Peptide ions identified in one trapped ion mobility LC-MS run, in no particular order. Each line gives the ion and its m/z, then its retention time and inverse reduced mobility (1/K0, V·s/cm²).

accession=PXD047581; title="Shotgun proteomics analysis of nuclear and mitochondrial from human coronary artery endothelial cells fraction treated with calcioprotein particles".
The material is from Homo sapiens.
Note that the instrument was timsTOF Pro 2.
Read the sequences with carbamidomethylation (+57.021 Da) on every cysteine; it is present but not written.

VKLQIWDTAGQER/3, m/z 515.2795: 24.7 min, 1/K0 0.782
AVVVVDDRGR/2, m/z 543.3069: 9.6 min, 1/K0 0.888
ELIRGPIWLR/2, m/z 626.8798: 33.1 min, 1/K0 0.943
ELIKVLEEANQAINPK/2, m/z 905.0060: 37.9 min, 1/K0 1.156
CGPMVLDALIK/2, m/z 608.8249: 41.8 min, 1/K0 0.905
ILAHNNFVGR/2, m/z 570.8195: 12.3 min, 1/K0 0.893
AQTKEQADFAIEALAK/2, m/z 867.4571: 26.9 min, 1/K0 1.099
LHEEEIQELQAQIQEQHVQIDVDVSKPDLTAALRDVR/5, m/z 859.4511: 44.3 min, 1/K0 1.049
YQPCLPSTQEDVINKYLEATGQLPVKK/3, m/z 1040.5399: 42.1 min, 1/K0 1.137
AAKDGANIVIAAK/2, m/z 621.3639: 12.3 min, 1/K0 0.934
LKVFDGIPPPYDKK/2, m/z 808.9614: 24.7 min, 1/K0 1.071
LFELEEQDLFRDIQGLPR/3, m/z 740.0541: 49.8 min, 1/K0 0.959
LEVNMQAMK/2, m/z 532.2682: 20.8 min, 1/K0 0.846
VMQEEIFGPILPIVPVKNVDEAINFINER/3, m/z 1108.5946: 52.7 min, 1/K0 1.132
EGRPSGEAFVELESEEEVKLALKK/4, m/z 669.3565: 34.1 min, 1/K0 0.920
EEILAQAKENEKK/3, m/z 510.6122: 8.6 min, 1/K0 0.808
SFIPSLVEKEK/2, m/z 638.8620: 24.9 min, 1/K0 0.970
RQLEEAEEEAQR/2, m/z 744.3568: 8.7 min, 1/K0 0.989
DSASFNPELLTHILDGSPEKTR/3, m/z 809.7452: 44.4 min, 1/K0 1.032
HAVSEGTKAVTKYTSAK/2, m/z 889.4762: 8.8 min, 1/K0 1.147
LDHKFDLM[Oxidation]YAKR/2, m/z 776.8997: 12.9 min, 1/K0 1.067
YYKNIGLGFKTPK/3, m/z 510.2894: 18.7 min, 1/K0 0.854
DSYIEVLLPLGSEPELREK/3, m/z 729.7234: 47.1 min, 1/K0 0.877
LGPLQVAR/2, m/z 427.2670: 18.7 min, 1/K0 0.760
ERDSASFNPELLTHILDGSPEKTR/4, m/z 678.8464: 39.8 min, 1/K0 0.922
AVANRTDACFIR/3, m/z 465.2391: 13.1 min, 1/K0 0.764
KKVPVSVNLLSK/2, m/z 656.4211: 16.2 min, 1/K0 0.964
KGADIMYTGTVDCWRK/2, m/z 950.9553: 21.4 min, 1/K0 1.113
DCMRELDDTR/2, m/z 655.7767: 11.4 min, 1/K0 0.947